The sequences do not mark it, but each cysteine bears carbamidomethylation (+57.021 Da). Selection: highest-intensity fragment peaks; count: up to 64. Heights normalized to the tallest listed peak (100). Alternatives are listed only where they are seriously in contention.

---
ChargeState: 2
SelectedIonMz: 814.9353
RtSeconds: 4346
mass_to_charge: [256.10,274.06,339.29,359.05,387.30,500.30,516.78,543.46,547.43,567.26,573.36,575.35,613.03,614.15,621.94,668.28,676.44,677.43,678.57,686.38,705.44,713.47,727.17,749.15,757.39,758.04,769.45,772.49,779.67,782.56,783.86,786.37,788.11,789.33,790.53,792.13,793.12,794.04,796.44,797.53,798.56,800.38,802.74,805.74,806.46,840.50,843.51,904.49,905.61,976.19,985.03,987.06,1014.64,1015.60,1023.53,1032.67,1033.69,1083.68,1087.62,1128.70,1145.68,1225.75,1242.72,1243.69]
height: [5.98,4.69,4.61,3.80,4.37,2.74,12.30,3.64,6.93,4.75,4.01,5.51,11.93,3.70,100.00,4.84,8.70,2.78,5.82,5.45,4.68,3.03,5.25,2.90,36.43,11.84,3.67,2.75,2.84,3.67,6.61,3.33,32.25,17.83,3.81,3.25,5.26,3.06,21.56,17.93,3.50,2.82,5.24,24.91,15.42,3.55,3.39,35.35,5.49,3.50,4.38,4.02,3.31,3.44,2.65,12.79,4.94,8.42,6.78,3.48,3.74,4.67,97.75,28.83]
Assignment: N(deam)SAIPLKDLTNTNAR
Conf.: confident
Next best: -
Modifications: deamidation on N1
Precursor mass error: +1.9 ppm
Intensity explained: 63%
Backbone bonds with an ion: 9 of 14
From protein: 2,3,4,5-tetrahydropyridine-2,6-dicarboxylate N-acetyltransferase (dapH, A6QGU8)
Taxon: Staphylococcus aureus
Residues the ladder does not order: S2-A3, N11-R15
Explained peaks: 256.10: b3-H2O, 274.06: b3, 387.30: b4, 516.78: y9 2+, 573.36: y10 2+, 575.35: y5, 613.03: y11-H2O 2+, 621.94: y11 2+, 676.44: y6, 677.43: y6 iso1, 678.57: y12 2+, 757.39: y14 2+, 772.49: y7-NH3, 805.74: prec-H2O 2+, 840.50: b8, 904.49: y8, 905.61: y8 iso1, 1014.64: y9-H2O, 1015.60: y9-NH3, 1032.67: y9, 1033.69: y9 iso1, 1128.70: y10-NH3, 1145.68: y10, 1225.75: y11-NH3, 1242.72: y11, 1243.69: y11 iso1

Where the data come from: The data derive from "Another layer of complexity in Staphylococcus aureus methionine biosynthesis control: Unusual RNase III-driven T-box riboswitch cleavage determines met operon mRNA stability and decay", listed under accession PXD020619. Origin (species): Staphylococcus aureus subsp. aureus str. Newman. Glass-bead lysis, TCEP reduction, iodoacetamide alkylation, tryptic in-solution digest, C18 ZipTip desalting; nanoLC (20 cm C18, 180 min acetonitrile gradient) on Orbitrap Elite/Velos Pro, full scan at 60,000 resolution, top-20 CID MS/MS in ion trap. Conditions of this sample: strain: Newman; material: cells; medium: chemically defined medium without methionine; treatment: methionine addition after methionine deprivation; dose: 10 mM methionine; time: 60 min after methionine addition; method: Orbitrap Elite, label-free. Protease used: trypsin. The experiment used CID for fragmentation. Fragment masses are of low resolution, good to about 0.5 m/z.